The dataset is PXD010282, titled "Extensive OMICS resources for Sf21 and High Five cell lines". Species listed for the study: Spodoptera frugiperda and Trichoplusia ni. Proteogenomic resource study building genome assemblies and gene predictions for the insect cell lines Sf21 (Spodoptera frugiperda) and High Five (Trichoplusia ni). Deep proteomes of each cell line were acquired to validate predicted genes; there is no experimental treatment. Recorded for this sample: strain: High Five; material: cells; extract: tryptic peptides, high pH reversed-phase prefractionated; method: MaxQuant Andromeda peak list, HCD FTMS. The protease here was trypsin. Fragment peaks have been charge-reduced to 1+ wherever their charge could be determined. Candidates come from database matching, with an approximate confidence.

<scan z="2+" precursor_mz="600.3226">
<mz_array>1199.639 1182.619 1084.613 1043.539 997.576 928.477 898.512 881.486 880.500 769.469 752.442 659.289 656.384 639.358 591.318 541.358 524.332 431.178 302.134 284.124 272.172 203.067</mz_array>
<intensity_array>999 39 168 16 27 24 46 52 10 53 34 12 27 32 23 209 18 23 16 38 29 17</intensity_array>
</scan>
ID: DSVELDLRPR
Chance of being right: 99%
Mods: none | Monoisotopic mass: 1198.6306 Da | Precursor error: +0.0 ppm | Explained intensity: 97% | Backbone bonds with an ion: 7 of 9 | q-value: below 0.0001 | Precursor neutral mass: 1198.631 Da
Interpreted peaks: 1199.639 is parent, 541.358 is y4, 1084.613 is y9, 769.469 is y6, 881.486 is y7-17, 898.512 is y7, 284.124 is b3-18, 752.442 is y6-17, 639.358 is y5-17, 272.172 is y2, 997.576 is y8, 656.384 is y5, 928.477 is b8, 431.178 is b4, 591.318 is parent-18^2, 524.332 is y4-17, 203.067 is b2, 302.134 is b3, 659.289 is b6, 880.500 is y7-18